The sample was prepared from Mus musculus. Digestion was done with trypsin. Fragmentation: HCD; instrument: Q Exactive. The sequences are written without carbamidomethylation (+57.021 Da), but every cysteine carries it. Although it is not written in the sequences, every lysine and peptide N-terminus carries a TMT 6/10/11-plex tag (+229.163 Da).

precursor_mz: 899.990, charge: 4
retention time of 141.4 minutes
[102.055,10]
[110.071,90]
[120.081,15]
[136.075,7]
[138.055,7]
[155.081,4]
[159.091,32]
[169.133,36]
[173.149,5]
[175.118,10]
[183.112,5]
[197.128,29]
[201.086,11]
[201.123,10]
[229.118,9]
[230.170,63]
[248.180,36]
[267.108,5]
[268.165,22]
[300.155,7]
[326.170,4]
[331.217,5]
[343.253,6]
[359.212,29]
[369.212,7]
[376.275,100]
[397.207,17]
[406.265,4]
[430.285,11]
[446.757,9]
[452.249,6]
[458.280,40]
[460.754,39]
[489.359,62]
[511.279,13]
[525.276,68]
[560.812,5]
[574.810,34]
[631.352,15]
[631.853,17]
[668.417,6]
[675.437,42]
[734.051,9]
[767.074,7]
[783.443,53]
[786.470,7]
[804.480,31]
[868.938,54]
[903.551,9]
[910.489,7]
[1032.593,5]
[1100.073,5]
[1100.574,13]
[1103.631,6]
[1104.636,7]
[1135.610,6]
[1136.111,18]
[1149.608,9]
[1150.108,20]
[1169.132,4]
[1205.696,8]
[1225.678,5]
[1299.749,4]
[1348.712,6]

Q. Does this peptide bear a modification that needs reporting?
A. No reportable modification.

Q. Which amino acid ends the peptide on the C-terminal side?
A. Lysine (K)

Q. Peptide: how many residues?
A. The peptide is 27 residues long.

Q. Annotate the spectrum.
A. 376.275 y(1) +K, 489.359 y(2) +L, 675.437 y(3) +W, 804.480 y(4) +E, 903.551 y(5) +V, 1032.593 y(6) +E, 1103.631 y(7) +A, 1299.749 y(9) +PV, 359.212 b(1) +E, 458.280 b(2) +V, 668.417 b(4) +PL, 783.443 b(5) +D, 460.754 b(6)++ +H, 525.276 b(7)++ +E, 574.810 b(8)++ +V, 631.352 b(9)++ +L, 1100.073 b(17)++, 1149.608 b(18)++ +V, 786.470 y(4)-H2O, 331.217 a(1), 430.285 a(2), 169.133 int(VP-CO), 197.128 int(VP), 201.086 int(AE), 201.123 int(LD-CO), 229.118 int(LD), 267.108 int(HE), 268.165 int(PVA), 300.155 int(VAE), 326.170 int(PLD), 397.207 int(PVAE), 102.055 imm. E, 110.071 imm. H, 159.091 imm. W, 230.170 cleaved tag, 631.853 b(9)++ isotope, 1100.574 b(17)++ isotope, 1104.636 y(7) isotope, 1150.108 b(18)++ isotope

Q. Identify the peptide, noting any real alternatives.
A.
1) EVPLDHEVLLQCRPPEGVPVAEVEWLK, 99%

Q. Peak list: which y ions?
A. y1, y2, y3, y4, y5, y6, y7 and y9.

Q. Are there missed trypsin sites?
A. No missed cleavages.

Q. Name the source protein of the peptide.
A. Netrin receptor UNC5B (Unc5b, Q8K1S3), residues 163 to 189.

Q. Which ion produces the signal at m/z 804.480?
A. The ion at m/z 804.480 is y(4), corresponding to the last 4 residues (EWLK), charge 1+.